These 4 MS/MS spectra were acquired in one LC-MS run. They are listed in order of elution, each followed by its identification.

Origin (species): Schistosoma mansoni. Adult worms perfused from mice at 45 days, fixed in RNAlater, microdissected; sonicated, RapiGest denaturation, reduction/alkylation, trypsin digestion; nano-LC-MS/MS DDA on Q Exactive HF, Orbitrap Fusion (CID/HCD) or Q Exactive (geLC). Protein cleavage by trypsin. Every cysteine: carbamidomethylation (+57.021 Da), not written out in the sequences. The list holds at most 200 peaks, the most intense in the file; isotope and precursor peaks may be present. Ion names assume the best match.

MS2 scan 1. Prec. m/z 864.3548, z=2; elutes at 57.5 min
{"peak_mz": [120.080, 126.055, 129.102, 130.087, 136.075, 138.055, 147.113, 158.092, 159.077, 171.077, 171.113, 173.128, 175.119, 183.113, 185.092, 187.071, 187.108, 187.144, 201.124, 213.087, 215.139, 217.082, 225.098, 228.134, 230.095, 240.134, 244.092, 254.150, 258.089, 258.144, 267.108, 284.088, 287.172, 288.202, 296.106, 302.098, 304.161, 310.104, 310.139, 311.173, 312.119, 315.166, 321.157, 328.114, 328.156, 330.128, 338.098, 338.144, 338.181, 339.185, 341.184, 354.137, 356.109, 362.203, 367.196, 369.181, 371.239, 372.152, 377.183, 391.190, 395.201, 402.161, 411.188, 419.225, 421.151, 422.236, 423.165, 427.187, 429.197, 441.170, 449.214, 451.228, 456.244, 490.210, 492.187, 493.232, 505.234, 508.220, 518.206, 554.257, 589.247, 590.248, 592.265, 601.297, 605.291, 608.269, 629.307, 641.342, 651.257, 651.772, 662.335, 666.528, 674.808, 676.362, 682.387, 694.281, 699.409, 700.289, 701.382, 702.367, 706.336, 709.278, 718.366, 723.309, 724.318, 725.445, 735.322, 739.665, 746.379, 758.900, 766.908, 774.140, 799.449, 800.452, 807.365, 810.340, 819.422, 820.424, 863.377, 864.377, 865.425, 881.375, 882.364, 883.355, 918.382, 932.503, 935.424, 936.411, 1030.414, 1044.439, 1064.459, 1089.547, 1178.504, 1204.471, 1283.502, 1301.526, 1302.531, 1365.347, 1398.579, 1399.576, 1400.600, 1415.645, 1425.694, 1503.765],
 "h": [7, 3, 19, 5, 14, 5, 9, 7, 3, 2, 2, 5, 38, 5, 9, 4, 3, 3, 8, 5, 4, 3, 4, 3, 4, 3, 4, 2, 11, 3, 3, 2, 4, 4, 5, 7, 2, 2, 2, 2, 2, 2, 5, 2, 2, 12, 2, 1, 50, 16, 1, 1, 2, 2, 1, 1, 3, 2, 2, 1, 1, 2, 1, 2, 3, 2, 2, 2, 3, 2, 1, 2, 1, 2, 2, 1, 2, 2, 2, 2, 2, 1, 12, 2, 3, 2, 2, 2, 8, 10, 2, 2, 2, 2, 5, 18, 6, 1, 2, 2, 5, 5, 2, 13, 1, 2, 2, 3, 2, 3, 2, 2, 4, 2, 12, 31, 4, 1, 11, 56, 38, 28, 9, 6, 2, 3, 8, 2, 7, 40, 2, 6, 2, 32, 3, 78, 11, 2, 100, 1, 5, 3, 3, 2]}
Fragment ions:
ion	m/z
imm(Y)	136.075
y1-NH3	158.092
int(AS)	159.077
y1	175.119
int(DP-CO)	185.092
a2	187.108
int(DP)	213.087
int(SE)	217.082
int(PC-CO)	230.095
int(PC)	258.089
y2	304.161
int(DPP)	310.139
b3-H2O	312.119
int(DDP)	328.114
b3	330.128
y3	391.190
int(PCY)	421.151
b4	427.187
int(PCYA)	492.187
y4	505.234
int(PPCY)	518.206
int(PPCYA)	589.247
int(PPCYA) 13C	590.248
y5	592.265
y6	723.309
y6 13C	724.318
y7	810.340
y8	881.375
y9	1044.439
y10	1204.471
y11-H2O	1283.502
y11	1301.526
y11 13C	1302.531
y12	1398.579
y12 13C	1399.576
Candidate peptides:
* VDDPPCYASMSNSER | 0.99
Modified residues: only the fixed ones
Molecular formula: C69H106N20O28S2

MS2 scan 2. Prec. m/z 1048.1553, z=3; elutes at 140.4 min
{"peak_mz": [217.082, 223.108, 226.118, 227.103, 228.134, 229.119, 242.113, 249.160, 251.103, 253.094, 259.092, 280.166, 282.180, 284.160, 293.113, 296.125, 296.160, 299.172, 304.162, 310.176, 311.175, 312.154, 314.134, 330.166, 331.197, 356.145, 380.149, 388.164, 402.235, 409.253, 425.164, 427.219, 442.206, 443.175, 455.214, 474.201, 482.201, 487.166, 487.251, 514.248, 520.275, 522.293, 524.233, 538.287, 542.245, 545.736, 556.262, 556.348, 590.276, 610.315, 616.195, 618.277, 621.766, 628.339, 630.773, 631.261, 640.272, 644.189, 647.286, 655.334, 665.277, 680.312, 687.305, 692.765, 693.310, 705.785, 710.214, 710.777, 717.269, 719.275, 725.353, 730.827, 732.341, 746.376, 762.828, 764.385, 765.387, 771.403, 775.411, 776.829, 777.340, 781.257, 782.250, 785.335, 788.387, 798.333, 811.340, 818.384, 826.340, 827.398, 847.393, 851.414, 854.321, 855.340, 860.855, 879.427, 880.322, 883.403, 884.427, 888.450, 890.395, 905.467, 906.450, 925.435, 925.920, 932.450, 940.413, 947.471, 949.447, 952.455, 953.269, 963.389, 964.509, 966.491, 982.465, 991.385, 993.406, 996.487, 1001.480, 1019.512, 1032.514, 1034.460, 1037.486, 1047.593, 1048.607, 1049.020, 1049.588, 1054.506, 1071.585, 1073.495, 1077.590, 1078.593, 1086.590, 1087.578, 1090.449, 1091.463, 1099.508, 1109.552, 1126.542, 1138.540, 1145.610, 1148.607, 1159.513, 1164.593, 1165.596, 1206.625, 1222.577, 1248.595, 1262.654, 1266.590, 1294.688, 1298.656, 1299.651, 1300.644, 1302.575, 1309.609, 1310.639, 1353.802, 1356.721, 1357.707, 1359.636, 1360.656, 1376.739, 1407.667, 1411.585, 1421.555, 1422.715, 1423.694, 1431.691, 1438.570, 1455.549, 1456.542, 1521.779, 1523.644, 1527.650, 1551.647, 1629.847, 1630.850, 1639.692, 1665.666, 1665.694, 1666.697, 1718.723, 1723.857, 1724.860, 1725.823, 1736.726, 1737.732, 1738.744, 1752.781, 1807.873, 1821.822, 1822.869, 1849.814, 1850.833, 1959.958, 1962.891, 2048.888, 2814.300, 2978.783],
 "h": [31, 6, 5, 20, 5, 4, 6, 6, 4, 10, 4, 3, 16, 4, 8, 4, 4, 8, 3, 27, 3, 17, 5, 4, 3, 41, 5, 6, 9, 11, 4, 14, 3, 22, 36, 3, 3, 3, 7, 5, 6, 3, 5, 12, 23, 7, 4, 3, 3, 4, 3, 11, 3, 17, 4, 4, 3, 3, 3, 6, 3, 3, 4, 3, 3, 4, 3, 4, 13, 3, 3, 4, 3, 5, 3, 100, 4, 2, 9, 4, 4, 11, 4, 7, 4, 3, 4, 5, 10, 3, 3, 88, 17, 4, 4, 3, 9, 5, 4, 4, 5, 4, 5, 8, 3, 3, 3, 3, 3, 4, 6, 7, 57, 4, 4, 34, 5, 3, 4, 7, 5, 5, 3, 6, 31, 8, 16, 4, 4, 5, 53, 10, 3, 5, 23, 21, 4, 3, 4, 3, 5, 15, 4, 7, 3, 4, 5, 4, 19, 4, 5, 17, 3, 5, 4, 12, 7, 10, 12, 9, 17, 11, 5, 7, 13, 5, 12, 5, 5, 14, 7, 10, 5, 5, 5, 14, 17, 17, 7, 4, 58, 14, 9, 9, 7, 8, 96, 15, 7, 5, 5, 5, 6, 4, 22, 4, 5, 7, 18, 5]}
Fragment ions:
ion	m/z
b2	217.082
int(PIA)	282.180
int(SPE-H2O)	296.125
int(LNA)	299.172
y2	310.176
b3-H2O	312.154
int(SPE)	314.134
b3	330.166
int(PEE)	356.145
int(CLN)	388.164
b4	427.219
int(SPEE)	443.175
int(PEEV)	455.214
y4-H2O	520.275
b5-H2O	522.293
y4	538.287
int(PEEVY)	618.277
int(PIACCD)	717.269
y6-H2O	746.376
y6	764.385
y6 13C	765.387
y7	851.414
y8-NH3	947.471
y8	964.509
y9	1077.590
y9 13C	1078.593
y10	1148.607
y11	1262.654
y15	1723.857
y15 13C	1724.860
b18-NH3	2048.888
Candidate peptides:
* ESIPIACCDHHVSTCLNALLSPEEVYK | 0.90
Modified residues: only the fixed ones
Molecular formula: C134H212N36O45S3

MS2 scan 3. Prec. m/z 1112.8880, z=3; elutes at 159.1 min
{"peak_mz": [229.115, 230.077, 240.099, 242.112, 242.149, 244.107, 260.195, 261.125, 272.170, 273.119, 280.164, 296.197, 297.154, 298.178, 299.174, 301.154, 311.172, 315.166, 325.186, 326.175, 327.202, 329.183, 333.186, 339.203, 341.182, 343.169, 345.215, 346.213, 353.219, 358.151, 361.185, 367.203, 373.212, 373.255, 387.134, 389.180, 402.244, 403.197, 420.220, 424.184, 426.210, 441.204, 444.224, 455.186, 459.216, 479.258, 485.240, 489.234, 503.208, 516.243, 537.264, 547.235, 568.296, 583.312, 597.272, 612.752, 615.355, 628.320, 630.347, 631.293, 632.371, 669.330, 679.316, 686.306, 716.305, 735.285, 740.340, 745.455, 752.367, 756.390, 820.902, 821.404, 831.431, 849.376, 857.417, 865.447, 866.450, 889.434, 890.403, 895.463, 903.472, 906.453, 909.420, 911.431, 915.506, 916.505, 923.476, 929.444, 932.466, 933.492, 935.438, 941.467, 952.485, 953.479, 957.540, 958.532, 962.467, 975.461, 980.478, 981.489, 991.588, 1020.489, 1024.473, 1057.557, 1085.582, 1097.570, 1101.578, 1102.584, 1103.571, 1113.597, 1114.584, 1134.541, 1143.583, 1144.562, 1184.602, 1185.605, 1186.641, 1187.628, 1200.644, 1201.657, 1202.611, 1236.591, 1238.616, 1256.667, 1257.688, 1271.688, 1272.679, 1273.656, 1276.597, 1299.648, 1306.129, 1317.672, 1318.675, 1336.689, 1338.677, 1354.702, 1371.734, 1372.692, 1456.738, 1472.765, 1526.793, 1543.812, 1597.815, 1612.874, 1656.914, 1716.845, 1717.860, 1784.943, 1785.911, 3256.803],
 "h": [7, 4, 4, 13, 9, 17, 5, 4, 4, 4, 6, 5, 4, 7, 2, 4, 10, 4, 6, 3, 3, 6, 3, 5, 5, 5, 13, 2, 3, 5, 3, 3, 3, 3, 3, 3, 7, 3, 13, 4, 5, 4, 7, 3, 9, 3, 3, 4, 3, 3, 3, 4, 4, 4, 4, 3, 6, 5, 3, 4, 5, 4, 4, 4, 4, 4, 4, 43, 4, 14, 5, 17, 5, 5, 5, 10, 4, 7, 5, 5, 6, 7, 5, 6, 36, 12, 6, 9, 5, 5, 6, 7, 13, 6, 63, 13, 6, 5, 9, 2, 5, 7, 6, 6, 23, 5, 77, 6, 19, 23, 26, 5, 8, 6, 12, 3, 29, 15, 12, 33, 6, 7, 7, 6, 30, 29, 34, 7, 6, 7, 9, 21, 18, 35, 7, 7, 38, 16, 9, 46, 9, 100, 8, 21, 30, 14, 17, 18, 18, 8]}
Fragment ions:
ion	m/z
int(SAN)	273.119
int(GVSA)	315.166
int(VAGV)	327.202
b4-H2O	339.203
int(HGY)	358.151
y4	402.244
int(AVWS)	444.224
y6	615.355
y16-H2O^2	821.404
b9	865.447
b9 13C	866.450
y9	915.506
y9 13C	916.505
b20-NH3^2	975.461
y20^2	1020.489
y10	1101.578
y10 13C	1102.584
b12	1184.602
b12 13C	1185.605
y11	1200.644
y12	1271.688
b14-H2O	1336.689
b14	1354.702
y15-H2O	1526.793
y17	1716.845
y17 13C	1717.860
Candidate peptides:
* LGVSANSVHGYVIGEHGDSSVAVWSNVNVAGVR | 0.90
Modified residues: none
Molecular formula: C145H226N44O47

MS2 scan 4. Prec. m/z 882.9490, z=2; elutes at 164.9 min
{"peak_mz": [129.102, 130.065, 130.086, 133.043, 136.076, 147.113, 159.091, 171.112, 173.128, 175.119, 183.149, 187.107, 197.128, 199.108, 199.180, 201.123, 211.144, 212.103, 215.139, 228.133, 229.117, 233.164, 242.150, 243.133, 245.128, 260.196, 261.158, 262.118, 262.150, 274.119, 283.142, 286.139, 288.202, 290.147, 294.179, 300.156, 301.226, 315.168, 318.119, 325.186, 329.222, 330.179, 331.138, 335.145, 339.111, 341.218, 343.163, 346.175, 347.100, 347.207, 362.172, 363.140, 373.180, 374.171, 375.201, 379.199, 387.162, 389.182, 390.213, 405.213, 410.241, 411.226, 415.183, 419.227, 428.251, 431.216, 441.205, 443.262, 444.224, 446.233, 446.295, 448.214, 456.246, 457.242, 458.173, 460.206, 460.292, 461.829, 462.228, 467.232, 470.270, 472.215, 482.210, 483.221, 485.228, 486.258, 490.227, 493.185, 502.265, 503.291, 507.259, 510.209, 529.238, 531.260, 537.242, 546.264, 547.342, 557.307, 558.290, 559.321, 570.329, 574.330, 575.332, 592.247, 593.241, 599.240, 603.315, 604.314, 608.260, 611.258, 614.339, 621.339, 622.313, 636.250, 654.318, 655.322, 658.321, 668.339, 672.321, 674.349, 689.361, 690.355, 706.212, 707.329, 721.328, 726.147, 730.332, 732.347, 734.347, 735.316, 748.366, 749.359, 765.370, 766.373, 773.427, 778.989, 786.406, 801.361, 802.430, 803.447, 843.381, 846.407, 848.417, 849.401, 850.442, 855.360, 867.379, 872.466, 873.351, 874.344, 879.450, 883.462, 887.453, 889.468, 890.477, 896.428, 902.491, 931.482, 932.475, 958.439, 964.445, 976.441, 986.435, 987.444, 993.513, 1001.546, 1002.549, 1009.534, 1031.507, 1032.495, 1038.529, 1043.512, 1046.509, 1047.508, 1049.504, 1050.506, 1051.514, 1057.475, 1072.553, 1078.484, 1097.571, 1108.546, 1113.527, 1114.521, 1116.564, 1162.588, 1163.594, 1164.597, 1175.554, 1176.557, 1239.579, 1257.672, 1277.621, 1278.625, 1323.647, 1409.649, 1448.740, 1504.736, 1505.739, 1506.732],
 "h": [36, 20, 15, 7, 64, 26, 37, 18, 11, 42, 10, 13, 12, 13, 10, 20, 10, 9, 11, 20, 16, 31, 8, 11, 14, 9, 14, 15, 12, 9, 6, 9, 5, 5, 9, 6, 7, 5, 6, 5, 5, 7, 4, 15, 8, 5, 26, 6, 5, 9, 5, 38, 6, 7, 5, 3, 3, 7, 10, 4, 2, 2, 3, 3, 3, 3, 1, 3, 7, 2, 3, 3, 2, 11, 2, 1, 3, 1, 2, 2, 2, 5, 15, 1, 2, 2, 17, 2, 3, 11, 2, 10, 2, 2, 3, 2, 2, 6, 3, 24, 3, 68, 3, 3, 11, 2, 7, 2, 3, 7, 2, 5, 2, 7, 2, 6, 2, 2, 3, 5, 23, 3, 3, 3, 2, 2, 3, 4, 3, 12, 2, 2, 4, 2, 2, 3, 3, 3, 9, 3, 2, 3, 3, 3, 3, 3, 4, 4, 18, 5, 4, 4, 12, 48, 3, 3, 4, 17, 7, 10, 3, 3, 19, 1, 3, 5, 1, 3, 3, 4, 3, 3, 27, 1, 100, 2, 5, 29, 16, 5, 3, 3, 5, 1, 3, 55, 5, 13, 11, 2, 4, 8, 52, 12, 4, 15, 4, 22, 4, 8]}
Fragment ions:
ion	m/z
imm(C(cam))	133.043
y1	175.119
int(GGL)	228.133
a2	233.164
y2-NH3	245.128
b2	261.158
int(FGG)	262.118
y2	262.150
int(GLD)	286.139
int(IDA)	300.156
int(GGLD)	343.163
a4	347.207
y3-NH3	373.180
b4	375.201
y3	390.213
b5-H2O	470.270
y4-NH3	486.258
y4	503.291
y5-NH3	557.307
y5	574.330
y5 13C	575.332
b6	603.315
b6 13C	604.314
y6-NH3	672.321
y6	689.361
y7	802.430
y8	889.468
y8 13C	890.477
y9-H2O	1031.507
y9-NH3	1032.495
y9	1049.504
y9 13C	1050.506
y10	1162.588
y10 13C	1163.594
y11	1277.621
y11 13C	1278.625
y14	1504.736
y14 13C	1505.739
Candidate peptides:
* LFGGLDICSIDALQSR | 0.99
Modified residues: only the fixed ones
Molecular formula: C76H125N21O25S